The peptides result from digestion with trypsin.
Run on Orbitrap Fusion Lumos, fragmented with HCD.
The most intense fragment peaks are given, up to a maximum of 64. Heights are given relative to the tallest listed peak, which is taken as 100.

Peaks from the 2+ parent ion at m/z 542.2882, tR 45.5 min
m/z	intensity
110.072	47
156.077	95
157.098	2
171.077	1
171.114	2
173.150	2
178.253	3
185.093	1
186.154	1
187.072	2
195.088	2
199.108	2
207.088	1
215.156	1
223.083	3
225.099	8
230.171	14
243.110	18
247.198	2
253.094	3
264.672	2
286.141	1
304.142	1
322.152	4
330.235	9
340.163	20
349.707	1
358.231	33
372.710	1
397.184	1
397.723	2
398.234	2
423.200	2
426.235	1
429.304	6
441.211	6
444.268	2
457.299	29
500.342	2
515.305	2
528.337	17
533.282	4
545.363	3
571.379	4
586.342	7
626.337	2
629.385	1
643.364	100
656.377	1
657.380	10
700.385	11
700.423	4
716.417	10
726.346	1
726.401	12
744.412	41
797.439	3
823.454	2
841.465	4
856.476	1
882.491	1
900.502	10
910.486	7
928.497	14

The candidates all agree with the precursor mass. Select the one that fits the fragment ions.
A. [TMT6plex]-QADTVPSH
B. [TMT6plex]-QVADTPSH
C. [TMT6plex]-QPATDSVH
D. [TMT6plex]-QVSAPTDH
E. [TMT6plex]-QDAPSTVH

B, namely [TMT6plex]-QVADTPSH. Count the b and y ions that match: 8 for A, 12 for B, 4 for C, 5 for D and 4 for E.

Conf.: 99%
What each peak is: {"imm H": 110.072, "y1": 156.077, "int(PS-CO)": 157.098, "int(VA)": 171.114, "int(PS)": 185.093, "int(AD)": 187.072, "int(TP)": 199.108, "y2-H2O": 225.099, "cleaved tag": 230.171, "y2": 243.110, "int(VAD)": 286.141, "y3-H2O": 322.152, "a1": 330.235, "y3": 340.163, "b1": 358.231, "y4-H2O": 423.200, "a2": 429.304, "y4": 441.211, "b2": 457.299, "a3": 500.342, "b3": 528.337, "precursor-H2O^2+": 533.282, "b4-NH3": 626.337, "b4": 643.364, "a5": 716.417, "y7": 726.346, "b5-H2O": 726.401, "b5": 744.412, "b6-H2O": 823.454, "b6": 841.465, "a7": 900.502, "b7-H2O": 910.486, "b7": 928.497}